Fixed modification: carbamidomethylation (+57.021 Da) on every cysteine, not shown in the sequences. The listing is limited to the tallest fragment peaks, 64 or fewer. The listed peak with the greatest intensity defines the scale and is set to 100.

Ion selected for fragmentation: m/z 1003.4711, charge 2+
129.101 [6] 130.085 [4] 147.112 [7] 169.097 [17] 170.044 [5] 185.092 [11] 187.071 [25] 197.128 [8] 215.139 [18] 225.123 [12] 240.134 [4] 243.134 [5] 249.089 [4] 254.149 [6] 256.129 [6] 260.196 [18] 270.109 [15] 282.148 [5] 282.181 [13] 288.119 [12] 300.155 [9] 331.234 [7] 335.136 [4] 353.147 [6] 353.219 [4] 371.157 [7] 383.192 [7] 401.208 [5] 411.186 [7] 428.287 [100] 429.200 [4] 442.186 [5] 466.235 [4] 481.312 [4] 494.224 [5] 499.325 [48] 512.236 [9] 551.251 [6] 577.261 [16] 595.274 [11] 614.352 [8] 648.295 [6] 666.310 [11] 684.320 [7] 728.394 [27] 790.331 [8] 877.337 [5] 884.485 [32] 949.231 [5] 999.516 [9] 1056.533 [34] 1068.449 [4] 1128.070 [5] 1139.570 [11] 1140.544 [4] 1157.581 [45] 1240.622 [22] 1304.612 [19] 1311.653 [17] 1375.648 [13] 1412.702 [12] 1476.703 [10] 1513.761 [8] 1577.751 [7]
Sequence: ELGETTAM(ox)TGDGVNDAPALK, 99%
PTMs: oxidation on M8
Calculated mass: 2004.9310 Da
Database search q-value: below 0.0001
Precursor neutral mass: 2004.928 Da
Assignments: 147.11 y1+, 260.20 y2+, 331.23 y3+, 428.29 y4+, 499.33 y5+, 614.35 y6+, 728.39 y7+, 884.49 y9+, 999.52 y10+, 1056.53 y11+, 1157.58 y12+, 1304.61 y13+, 1375.65 y14+, 1476.70 y15+, 1577.75 y16+, 243.13 b2+, 300.16 b3+, 429.20 b4+, 129.10 y1-H2O+, 130.09 y1-NH3+, 1139.57 y12-H2O+, 1140.54 y12-NH3+, 1240.62 y13-CH4SO+, 1311.65 y14-CH4SO+, 1412.70 y15-CH4SO+, 1513.76 y16-CH4SO+, 225.12 b2-H2O+, 282.15 b3-H2O+, 411.19 b4-H2O+, 512.24 b5-H2O+, 684.32 b7-H2O+, 215.14 a2+, 169.10 internal-AP, 187.07 internal-GE, 240.13 internal-APA, 249.09 internal-M(ox)T, 270.11 internal-GET-H2O, 282.18 internal-PAL, 288.12 internal-GET, 353.22 internal-APAL

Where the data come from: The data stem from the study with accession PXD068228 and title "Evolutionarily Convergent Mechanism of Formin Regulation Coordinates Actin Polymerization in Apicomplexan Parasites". Taxon: Toxoplasma gondii ME49. Sample conditions: strain: ME49; extract: in-gel tryptic digest. Protein cleavage by trypsin. Data acquired on Orbitrap Eclipse.